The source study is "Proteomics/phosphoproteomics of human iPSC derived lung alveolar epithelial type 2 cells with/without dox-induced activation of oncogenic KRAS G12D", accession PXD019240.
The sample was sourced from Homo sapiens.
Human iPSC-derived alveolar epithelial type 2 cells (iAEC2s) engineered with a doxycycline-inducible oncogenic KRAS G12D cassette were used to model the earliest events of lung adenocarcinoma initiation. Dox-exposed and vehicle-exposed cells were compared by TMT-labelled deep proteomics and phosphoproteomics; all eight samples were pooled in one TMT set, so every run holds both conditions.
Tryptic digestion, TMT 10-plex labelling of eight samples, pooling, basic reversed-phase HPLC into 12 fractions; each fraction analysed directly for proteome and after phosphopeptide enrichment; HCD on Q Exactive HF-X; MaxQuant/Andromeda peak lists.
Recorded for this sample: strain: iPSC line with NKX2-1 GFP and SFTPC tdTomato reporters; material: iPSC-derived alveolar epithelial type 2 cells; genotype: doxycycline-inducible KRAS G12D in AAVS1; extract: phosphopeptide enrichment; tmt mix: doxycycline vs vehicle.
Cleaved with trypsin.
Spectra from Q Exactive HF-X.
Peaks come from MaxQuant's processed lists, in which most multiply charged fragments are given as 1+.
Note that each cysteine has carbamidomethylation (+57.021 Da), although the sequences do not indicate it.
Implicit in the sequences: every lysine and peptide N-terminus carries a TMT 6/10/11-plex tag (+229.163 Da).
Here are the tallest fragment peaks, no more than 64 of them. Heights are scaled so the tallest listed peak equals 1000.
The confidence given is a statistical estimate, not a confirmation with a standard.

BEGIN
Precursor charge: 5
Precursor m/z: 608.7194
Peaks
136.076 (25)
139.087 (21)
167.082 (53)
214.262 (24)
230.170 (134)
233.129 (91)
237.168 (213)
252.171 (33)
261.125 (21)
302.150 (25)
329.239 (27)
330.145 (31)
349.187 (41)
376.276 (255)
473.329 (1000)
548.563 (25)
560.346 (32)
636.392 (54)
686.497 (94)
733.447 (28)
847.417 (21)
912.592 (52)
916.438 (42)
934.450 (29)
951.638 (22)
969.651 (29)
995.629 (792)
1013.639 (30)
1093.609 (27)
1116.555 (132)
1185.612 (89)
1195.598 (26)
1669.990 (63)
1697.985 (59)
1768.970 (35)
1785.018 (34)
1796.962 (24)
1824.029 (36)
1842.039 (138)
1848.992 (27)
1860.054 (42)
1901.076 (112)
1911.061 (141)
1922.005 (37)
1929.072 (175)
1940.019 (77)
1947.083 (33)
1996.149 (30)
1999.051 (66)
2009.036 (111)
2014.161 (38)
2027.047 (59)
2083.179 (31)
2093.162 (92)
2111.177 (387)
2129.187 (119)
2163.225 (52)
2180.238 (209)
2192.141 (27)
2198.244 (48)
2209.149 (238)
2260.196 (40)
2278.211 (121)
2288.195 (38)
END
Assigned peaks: 376.276 is y1 | 473.329 is y2 | 237.168 is y2++ | 636.392 is y3 | 733.447 is y4 | 329.239 is b1 | 686.497 is b2 | 912.592 is b4 | 1093.609 is b5 | 1940.019 is b13 | 2027.047 is b14 | 1848.992 is y15-H3PO4 | 995.629 is b5-H3PO4 | 1697.985 is b11-H3PO4 | 1785.018 is b12-H3PO4 | 1842.039 is b13-H3PO4 | 1922.005 is b13-H2O | 1929.072 is b14-H3PO4 | 2009.036 is b14-H2O | 2209.149 is b16-H3PO4 | 1999.051 is a14 | 233.129 is PY-CO internal | 261.125 is PY internal | 136.076 is immonium Y | 230.170 is cleaved tag
Assignment: VKPET(ph)PPRQSHSGSIS(ph)PYPK
Match probability: 0.60
Close rivals: VKPETPPRQS(ph)HSGSIS(ph)PYPK (0.15); VKPET(ph)PPRQSHSGS(ph)ISPYPK (0.10); VKPETPPRQSHS(ph)GSIS(ph)PYPK (0.05); something else (0.10)
Same sequence; the site is what is uncertain.
Organism: Homo sapiens | Observed mass: 3038.561 Da